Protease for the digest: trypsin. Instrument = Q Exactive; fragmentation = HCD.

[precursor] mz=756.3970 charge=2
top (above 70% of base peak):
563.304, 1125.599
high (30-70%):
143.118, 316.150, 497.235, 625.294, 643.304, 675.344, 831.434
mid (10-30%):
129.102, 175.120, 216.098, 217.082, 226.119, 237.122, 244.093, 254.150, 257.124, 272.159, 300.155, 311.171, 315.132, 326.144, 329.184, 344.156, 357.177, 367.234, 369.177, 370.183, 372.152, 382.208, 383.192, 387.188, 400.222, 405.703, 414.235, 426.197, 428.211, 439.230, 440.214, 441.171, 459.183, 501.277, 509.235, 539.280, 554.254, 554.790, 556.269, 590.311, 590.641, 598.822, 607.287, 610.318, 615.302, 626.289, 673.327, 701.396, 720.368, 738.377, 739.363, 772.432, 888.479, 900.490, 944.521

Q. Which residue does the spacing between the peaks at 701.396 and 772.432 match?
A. The peaks are 71.036 apart, matching alanine (A) with residue mass 71.037.

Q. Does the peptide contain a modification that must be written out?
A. No, none to report.

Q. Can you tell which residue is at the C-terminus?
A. R, that is, arginine.

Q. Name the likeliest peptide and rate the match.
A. TDVAPQQASLTAGPR [near certain]

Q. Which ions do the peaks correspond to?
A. 175.120 y1, 217.082 b2, 226.119 int AGP, 254.150 int ASL-H2O, 272.159 int ASL, 316.150 b3, 369.177 b4-H2O, 383.192 int DVAP, 387.188 b4, 400.222 int QASL, 501.277 y5, 554.790 y11-NH3(2+), 563.304 y11(2+), 590.311 y12-NH3(2+), 598.822 y12(2+), 701.396 y7, 772.432 y8, 900.490 y9, 1125.599 y11

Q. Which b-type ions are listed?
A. b2, b3 and b4.